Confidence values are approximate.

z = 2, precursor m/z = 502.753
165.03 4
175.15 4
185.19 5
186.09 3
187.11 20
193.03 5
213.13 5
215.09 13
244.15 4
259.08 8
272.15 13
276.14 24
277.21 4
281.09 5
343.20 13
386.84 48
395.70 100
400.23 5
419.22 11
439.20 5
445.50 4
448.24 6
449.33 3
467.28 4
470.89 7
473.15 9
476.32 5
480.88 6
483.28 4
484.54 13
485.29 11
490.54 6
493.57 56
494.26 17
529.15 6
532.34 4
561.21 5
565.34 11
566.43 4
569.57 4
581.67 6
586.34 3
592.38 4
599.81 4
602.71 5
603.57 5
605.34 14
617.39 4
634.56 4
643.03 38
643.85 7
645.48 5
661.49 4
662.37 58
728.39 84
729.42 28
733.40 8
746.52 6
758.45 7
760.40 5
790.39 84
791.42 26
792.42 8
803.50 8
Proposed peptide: TIQGWM[Oxidation]PR [0.99]
Modified residues: oxidation on M6 | Molecular formula: C44H69N13O12S | Calculated mass: 1003.4909 Da | Backbone bonds with an ion: 6 of 7
Fragment assignments: y1 at 175.15, a2 at 187.11, b2 at 215.09, y2 at 272.15, b3 at 343.20, y6 2+ at 395.70, b4 at 400.23, y3 at 419.22, parent-H2O 2+ at 493.57, b5 at 586.34, y4 at 605.34, y5 at 662.37, b6 at 733.40, y6 at 790.39, y6 isotope at 791.42

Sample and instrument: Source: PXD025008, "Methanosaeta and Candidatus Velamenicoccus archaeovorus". Digestion of the proteins employed trypsin. Data were collected with CID fragmentation on LTQ Orbitrap Velos. Fragments were measured at unit resolution, so match them within 0.5 m/z.